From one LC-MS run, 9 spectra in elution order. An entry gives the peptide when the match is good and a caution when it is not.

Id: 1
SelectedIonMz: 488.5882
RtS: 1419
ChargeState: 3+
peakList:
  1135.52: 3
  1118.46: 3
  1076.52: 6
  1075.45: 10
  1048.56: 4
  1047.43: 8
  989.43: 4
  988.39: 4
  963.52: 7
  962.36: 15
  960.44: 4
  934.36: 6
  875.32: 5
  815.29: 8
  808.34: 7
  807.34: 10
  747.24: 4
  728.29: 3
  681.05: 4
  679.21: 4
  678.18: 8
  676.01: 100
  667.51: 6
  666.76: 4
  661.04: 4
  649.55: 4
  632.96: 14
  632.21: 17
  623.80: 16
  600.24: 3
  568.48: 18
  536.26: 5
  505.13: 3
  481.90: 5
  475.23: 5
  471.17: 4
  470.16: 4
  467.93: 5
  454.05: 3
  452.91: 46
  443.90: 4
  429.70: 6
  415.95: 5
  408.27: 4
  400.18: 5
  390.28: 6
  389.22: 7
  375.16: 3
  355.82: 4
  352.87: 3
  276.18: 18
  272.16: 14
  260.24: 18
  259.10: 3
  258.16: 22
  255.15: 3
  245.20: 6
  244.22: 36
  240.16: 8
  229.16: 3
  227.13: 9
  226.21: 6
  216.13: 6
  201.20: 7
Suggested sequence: ISQADREQFIEK 99%
Formula: C63H102N18O22
Matched intensity: 40%
Annotation: 276.18 = y2; 389.22 = y3; 536.26 = y4; 475.23 = y7^2+; 1135.52 = y9; 568.48 = y9^2+; 632.21 = y10^2+; 676.01 = y11^2+; 201.20 = b2; 400.18 = b4; 1075.45 = b9; 258.16 = y2-H2O or b5^2+; 623.80 = y10-NH3^2+ or y10-H2O^2+; 1076.52 = b9 isotope

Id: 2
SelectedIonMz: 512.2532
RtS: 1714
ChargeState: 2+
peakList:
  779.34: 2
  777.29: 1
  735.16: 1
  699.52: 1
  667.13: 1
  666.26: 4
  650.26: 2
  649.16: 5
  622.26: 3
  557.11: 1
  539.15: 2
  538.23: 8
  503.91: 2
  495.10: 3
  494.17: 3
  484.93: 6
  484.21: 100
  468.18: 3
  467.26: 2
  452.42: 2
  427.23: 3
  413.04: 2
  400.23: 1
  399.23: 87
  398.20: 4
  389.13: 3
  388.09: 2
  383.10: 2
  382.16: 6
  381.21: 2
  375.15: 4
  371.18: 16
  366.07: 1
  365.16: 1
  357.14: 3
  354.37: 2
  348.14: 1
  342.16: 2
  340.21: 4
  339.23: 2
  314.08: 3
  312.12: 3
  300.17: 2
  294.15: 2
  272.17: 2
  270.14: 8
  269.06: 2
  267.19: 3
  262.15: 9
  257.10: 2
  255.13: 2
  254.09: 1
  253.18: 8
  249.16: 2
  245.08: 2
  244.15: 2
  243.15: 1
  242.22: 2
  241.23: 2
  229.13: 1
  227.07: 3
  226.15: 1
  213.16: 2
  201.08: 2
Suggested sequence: EDLQYLDK 90%
Formula: C45H70N10O17
Matched intensity: 15%
Annotation: 262.15 = y2; 375.15 = y3; 538.23 = y4; 270.14 = y4^2+; 666.26 = y5; 779.34 = y6; 649.16 = b5; 357.14 = y3-H2O; 227.07 = b2-H2O; 340.21 = b3-H2O; 468.18 = b4-H2O; 539.15 = y4 isotope; 650.26 = b5 isotope; 667.13 = y5 isotope

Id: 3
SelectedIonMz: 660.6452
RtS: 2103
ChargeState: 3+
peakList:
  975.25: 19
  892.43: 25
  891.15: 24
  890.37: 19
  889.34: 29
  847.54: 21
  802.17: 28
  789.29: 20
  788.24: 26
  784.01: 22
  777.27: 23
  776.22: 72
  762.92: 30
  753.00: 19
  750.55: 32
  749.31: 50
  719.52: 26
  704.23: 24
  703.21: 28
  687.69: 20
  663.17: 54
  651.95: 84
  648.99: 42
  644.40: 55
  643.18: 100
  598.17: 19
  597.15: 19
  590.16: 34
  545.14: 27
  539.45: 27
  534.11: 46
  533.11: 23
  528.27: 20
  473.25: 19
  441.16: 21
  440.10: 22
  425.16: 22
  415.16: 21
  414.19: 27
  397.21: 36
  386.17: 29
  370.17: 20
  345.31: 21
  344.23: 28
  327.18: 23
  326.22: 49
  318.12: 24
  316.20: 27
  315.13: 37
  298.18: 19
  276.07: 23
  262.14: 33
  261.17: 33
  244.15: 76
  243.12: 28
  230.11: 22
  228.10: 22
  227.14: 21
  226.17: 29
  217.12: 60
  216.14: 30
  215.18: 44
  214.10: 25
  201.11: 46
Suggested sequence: TVNVEGGMM[Oxidation]AWEGETKPK 60% / TVNVEGGM[Oxidation]MAWEGETKPK 30%
Same sequence; the site is what is uncertain.
Annotation, assuming the first: 244.15 = y2; 473.25 = y4; 719.52 = y13^2+; 784.01 = y14^2+; 201.11 = b2; 315.13 = b3; 414.19 = b4; 226.17 = y2-H2O; 298.18 = b3-NH3; 597.15 = y10^2+ or b11^2+; 788.24 = b8 or y7

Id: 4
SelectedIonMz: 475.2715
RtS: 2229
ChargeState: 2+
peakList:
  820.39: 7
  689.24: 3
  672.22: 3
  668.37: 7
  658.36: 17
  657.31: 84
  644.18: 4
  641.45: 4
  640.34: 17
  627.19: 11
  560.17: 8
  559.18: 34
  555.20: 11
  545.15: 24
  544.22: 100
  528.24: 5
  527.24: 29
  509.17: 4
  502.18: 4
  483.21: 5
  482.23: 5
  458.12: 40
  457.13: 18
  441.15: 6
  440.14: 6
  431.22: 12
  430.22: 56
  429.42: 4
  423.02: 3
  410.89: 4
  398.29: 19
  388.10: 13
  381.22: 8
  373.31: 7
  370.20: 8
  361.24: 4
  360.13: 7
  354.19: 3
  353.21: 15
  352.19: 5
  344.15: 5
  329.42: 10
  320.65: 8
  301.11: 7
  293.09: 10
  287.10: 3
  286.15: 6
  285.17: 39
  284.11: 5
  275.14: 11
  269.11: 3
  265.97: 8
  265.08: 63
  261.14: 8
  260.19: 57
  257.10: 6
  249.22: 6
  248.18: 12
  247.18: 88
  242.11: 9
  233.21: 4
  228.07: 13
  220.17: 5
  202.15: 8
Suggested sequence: EYLNGIIK 99%
Formula: C44H72N10O13
Matched intensity: 57%
Annotation: 260.19 = y2; 373.31 = y3; 430.22 = y4; 544.22 = y5; 657.31 = y6; 329.42 = y6^2+; 820.39 = y7; 293.09 = b2; 242.11 = y2-H2O; 527.24 = y5-NH3; 640.34 = y6-NH3; 275.14 = b2-H2O; 388.10 = b3-H2O; 502.18 = b4-H2O; 559.18 = b5-H2O; 672.22 = b6-H2O; 265.08 = a2; 431.22 = y4 isotope; 528.24 = y5-NH3 isotope; 545.15 = y5 isotope; 641.45 = y6-NH3 isotope; 658.36 = y6 isotope

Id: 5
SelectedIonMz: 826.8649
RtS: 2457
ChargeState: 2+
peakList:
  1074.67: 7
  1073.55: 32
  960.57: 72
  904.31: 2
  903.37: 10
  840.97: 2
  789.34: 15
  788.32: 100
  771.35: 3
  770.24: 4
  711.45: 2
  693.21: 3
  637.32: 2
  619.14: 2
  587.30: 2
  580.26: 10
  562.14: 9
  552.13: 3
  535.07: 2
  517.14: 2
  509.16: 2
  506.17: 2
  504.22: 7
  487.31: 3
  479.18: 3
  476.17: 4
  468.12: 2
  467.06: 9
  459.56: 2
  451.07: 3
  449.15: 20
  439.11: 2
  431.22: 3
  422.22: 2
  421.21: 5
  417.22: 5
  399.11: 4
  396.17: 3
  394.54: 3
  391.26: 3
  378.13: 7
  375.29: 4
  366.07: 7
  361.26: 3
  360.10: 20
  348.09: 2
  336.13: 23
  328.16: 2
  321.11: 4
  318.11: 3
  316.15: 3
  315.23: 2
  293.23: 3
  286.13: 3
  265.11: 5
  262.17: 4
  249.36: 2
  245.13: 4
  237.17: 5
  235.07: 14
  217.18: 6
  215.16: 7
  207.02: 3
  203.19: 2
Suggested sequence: ERMDEGELLNC[Carbamidomethyl]MR 85%
Formula: C64H109N21O24S3
Matched intensity: 38%
Annotation: 580.26 = y4; 693.21 = y5; 286.13 = b2; 417.22 = b3; 360.10 = b6^2+; 960.57 = b8; 1073.55 = b9; 449.15 = y3-NH3; 562.14 = y4-H2O; 399.11 = b3-H2O; 504.22 = a4; 1074.67 = b9 isotope

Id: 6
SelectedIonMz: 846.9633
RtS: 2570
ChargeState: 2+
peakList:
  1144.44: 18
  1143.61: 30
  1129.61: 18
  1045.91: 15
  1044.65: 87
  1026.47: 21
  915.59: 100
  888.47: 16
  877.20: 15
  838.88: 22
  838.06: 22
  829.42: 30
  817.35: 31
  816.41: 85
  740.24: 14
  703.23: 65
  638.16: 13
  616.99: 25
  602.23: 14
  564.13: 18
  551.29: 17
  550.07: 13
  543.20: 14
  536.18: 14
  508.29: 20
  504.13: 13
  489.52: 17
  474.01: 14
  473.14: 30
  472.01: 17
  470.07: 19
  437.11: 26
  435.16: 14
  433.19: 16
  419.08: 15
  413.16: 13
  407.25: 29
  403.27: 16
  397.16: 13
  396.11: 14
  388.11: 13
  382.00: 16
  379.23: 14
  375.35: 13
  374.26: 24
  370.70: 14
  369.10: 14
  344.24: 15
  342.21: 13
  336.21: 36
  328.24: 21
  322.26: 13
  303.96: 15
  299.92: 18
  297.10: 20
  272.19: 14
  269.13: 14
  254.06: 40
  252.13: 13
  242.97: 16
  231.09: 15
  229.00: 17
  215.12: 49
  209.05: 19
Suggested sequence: LTGYDVEVITEVAKR 99%
Formula: C75H125N19O25
Matched intensity: 47%
Annotation: 374.26 = y3; 473.14 = y4; 602.23 = y5; 703.23 = y6; 816.41 = y7; 915.59 = y8; 1044.65 = y9; 1143.61 = y10; 215.12 = b2; 272.19 = b3; 435.16 = b4; 550.07 = b5; 877.20 = b8; 254.06 = b3-H2O; 407.25 = a4; 838.06 = precursor-H2O^2+; 817.35 = y7 isotope; 1144.44 = y10 isotope

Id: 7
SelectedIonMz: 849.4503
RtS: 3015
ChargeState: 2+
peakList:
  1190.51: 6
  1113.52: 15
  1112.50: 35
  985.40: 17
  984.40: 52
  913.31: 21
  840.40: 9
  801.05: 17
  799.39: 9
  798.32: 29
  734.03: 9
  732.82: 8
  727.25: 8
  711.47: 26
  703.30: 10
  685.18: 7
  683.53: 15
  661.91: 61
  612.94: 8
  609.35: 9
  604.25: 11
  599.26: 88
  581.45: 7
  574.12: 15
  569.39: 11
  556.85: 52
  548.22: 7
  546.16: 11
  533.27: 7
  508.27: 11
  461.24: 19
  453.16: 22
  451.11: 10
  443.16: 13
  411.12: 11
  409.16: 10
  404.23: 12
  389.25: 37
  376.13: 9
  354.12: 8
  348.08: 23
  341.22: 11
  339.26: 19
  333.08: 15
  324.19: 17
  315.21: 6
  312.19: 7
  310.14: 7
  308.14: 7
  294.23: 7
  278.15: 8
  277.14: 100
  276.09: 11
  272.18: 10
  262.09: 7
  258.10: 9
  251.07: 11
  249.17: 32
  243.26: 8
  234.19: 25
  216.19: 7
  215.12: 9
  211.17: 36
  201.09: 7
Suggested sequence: FEVPIKADAFELYR 99%
Formula: C81H120N18O22
Matched intensity: 44%
Annotation: 451.11 = y3; 727.25 = y5; 798.32 = y6; 913.31 = y7; 984.40 = y8; 1112.50 = y9; 556.85 = y9^2+; 661.91 = y11^2+; 711.47 = y12^2+; 277.14 = b2; 376.13 = b3; 249.17 = a2; 348.08 = a3; 840.40 = precursor-H2O^2+; 799.39 = y6 isotope; 985.40 = y8 isotope; 1113.52 = y9 isotope

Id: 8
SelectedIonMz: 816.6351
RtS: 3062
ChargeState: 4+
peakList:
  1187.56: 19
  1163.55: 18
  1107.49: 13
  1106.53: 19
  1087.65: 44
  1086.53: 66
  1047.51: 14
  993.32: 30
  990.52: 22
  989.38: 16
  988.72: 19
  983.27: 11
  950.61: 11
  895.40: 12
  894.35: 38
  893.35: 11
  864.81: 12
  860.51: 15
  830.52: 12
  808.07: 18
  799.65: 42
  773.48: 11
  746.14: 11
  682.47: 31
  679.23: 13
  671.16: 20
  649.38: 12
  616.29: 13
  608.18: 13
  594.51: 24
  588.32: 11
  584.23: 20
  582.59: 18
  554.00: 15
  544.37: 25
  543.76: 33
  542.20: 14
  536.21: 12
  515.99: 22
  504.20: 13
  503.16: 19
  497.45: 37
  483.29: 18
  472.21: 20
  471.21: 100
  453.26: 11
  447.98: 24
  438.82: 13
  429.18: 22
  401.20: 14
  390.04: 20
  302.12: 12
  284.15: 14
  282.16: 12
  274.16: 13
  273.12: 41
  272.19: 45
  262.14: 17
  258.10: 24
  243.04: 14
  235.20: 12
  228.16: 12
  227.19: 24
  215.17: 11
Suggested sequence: NWDEEGNLLNKYEIDTDSPHFEILESR 90%
Formula: C143H211N37O51
Matched intensity: 10%
Annotation: 262.14 = y2; 893.35 = y7; 773.48 = y13^2+; 894.35 = y15^2+; 988.72 = y25^3+; 284.15 = b2-NH3; 515.99 = y8^2+ or y13^3+

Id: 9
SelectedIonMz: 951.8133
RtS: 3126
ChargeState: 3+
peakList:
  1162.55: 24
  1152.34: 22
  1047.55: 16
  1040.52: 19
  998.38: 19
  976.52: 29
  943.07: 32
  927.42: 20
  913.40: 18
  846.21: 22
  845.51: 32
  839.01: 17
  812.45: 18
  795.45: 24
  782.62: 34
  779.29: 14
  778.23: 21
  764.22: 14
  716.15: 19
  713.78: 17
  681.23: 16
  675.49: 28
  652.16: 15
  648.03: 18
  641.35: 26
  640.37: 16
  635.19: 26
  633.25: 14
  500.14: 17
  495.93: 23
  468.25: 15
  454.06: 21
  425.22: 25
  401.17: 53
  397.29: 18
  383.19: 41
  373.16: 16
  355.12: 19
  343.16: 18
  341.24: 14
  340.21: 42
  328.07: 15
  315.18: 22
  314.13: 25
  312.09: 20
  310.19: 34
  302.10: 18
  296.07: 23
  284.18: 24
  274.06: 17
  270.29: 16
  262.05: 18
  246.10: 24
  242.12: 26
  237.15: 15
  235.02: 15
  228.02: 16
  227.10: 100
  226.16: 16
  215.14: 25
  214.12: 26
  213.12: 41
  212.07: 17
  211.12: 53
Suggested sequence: KIPLVFGSDAHQAGDVGYAYEAFLER 90%
Formula: C131H193N33O39
Matched intensity: 20%
Annotation: 635.19 = y5; 383.19 = y6^2+; 927.42 = y7; 998.38 = y8; 913.40 = y16^2+; 633.25 = y17^3+; 1152.34 = y21^2+; 242.12 = b2; 227.10 = b4^2+; 764.22 = y6 or b22^3+

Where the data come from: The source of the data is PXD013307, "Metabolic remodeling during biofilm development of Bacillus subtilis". The sample under study is from Bacillus subtilis subsp. subtilis NCIB 3610 = ATCC 6051 = DSM 10. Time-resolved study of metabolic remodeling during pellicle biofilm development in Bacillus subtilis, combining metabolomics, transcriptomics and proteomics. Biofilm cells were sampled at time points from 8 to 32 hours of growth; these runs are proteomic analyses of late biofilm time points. Recorded for this sample: strain: NCIB 3610; material: pellicle biofilm cells; time: 28 h. The peptides come from proteins digested with trypsin. Fragmentation: HCD. Fragments were measured at unit resolution, so match them within 0.5 m/z.